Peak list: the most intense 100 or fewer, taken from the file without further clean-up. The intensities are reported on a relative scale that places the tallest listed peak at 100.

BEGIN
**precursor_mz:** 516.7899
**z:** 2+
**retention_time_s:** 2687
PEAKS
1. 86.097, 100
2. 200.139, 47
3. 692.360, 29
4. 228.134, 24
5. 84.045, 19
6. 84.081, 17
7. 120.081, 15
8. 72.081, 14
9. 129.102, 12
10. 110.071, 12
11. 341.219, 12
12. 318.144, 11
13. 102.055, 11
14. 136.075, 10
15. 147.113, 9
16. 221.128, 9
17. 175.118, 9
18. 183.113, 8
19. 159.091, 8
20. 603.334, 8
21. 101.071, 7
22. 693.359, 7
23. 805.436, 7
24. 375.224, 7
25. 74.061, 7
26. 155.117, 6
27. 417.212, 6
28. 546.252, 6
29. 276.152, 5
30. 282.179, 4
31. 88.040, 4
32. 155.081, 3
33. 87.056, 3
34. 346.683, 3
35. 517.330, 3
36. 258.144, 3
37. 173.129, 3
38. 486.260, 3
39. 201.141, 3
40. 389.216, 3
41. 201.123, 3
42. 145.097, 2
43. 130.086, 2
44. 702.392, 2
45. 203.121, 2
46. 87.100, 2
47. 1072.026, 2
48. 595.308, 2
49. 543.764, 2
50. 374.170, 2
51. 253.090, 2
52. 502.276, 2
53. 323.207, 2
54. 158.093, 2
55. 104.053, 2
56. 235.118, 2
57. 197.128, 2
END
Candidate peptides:
1. NLLPGYVEK (prob. 99%)
Modified residues: none; Molecular formula: C48H77N11O14; Theoretical neutral mass: 1031.5651 Da; Precursor mass error: +0.1 ppm
Annotation:
72.081 → imm V
84.045 → imm E-18
84.081 → imm K-17
86.097 → imm L/I
87.056 → a1
87.100 → imm L/I isotope
102.055 → imm E
129.102 → y1-18
130.086 → y1-17
136.075 → imm Y
147.113 → y1
155.081 → internal-PG
200.139 → a2
201.141 → a2 isotope
228.134 → b2
258.144 → y2-18
276.152 → y2
318.144 → internal-PGY
323.207 → b3-18
341.219 → b3
346.683 → y6^2
375.224 → y3
417.212 → internal-PGYV
546.252 → internal-PGYVE
595.308 → y5
692.360 → y6
693.359 → y6 isotope

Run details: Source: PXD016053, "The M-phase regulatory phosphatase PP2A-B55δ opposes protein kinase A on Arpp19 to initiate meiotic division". Sample source (organism): Xenopus laevis. The proteins underwent trypsin digestion. Data were collected on Q Exactive Plus.